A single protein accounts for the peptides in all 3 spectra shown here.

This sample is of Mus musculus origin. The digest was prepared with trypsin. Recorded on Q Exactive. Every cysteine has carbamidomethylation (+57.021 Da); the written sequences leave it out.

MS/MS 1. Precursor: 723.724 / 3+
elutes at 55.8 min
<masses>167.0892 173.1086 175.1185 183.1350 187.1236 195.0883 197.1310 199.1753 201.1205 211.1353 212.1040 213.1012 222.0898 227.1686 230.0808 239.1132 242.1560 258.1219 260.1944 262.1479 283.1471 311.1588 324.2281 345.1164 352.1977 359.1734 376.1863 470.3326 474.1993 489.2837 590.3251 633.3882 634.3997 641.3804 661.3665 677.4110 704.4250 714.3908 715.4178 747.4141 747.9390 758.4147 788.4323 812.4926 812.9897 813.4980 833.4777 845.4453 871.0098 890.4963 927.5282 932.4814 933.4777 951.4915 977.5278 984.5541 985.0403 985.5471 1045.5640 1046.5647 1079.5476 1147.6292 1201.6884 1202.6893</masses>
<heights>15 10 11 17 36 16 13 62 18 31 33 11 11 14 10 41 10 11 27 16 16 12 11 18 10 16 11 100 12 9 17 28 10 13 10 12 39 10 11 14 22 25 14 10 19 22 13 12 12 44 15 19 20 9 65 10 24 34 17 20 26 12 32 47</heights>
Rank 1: VKDLGQFYAGLSGEAYPIIK
How sure: 0.99
Peaks accounted for: 260.1944: y2, 324.2281: int(PII), 470.3326: y4, 633.3882: y5, 704.4250: y6, 788.4323: b7, 833.4777: y7, 890.4963: y8, 933.4777: b8-H2O, 951.4915: b8, 977.5278: y9, 1079.5476: b10, 1147.6292: y11

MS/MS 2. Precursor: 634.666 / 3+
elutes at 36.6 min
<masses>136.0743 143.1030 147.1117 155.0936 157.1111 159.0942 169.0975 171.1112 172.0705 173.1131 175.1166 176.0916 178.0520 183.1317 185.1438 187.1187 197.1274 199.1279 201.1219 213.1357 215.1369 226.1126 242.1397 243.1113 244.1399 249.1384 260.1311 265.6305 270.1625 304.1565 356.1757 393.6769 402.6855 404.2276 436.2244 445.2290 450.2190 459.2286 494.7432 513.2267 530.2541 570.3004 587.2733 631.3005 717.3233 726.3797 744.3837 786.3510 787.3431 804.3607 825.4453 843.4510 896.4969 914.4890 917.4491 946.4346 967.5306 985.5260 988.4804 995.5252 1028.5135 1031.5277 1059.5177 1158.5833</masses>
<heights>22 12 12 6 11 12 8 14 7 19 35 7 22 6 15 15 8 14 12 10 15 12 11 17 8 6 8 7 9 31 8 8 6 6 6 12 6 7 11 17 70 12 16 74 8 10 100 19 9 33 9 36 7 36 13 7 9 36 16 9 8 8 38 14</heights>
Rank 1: LRQGDM(ox)SLAAVLTPEER
How sure: 0.99
Peaks accounted for: 171.1112: int(AV), 175.1166: y1, 197.1274: int(LT-H2O), 201.1219: int(SL), 215.1369: int(LT), 265.6305: y4²⁺, 304.1565: y2, 393.6769: b7-H2O²⁺, 402.6855: b7²⁺, 450.2190: b8-H2O²⁺, 459.2286: b8²⁺, 494.7432: b9²⁺, 513.2267: y4-NH3, 530.2541: y4, 570.3004: b5, 631.3005: y5, 717.3233: b6, 726.3797: y6-H2O, 744.3837: y6, 786.3510: b7-H2O, 804.3607: b7, 825.4453: y7-H2O, 843.4510: y7, 914.4890: y8, 917.4491: b8, 985.5260: y9, 988.4804: b9, 995.5252: b10-CH4SO, 1031.5277: a10, 1059.5177: b10, 1158.5833: b11

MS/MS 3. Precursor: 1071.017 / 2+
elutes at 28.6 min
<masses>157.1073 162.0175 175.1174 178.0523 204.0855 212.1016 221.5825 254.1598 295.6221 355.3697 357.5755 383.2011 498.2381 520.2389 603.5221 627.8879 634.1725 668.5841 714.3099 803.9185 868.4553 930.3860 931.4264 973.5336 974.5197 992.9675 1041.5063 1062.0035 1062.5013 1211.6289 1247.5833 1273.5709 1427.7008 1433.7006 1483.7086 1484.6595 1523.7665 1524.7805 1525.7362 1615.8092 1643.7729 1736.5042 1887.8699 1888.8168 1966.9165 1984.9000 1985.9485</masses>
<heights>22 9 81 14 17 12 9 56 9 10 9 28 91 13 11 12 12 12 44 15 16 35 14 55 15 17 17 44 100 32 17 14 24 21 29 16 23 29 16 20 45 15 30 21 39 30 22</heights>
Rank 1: RPEFQPLLTESESEHGER
How sure: 0.99
Peaks accounted for: 157.1073: y1-H2O, 175.1174: y1, 254.1598: b2, 383.2011: b3, 498.2381: y4, 714.3099: y6, 868.4553: b7, 930.3860: y8, 992.9675: y17²⁺, 1062.0035: precursor-H2O²⁺, 1062.5013: precursor-NH3²⁺, 1211.6289: b10, 1273.5709: y11, 1427.7008: b12, 1483.7086: y13, 1643.7729: b14, 1887.8699: y16, 1966.9165: b17, 1984.9000: y17

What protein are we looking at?
EPM2A-interacting protein 1 (Epm2aip1, Q8VEH5).

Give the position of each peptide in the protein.
LRQGDMSLAAVLTPEER (81-97), RPEFQPLLTESESEHGER (316-333), VKDLGQFYAGLSGEAYPIIK (523-542).

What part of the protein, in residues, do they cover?
55 of 606 residues (9%).